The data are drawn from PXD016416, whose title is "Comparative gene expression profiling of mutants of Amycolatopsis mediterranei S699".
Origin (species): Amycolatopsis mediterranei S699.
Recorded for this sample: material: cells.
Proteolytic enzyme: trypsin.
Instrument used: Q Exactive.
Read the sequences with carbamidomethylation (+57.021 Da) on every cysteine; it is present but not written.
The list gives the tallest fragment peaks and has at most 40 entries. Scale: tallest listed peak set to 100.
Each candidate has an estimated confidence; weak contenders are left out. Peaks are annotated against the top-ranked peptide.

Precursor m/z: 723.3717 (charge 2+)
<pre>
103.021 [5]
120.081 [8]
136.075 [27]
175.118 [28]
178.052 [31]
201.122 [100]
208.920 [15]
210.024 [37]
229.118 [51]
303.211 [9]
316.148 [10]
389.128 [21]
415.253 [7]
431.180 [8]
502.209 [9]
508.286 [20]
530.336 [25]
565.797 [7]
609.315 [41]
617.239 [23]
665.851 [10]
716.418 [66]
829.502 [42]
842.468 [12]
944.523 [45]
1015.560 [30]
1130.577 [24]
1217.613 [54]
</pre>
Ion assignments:
175.118 y1 +R
303.211 y2 +K
530.336 y4 +NL
716.418 y5 +W
829.502 y6 +I
415.253 y6(2+)
944.523 y7 +D
1015.560 y8 +A
508.286 y8(2+)
1130.577 y9 +D
565.797 y9(2+)
1217.613 y10 +S
609.315 y10(2+)
665.851 y11(2+) +L
229.118 b2 +DL
316.148 b3 +S
431.180 b4 +D
502.209 b5 +A
617.239 b6 +D
201.122 a2
389.128 int(SDAD)
Peptide: DLSDADIWNLKR (prob. 0.99)
Modified residues: none | Intensity explained: 82% | Organism: Amycolatopsis mediterranei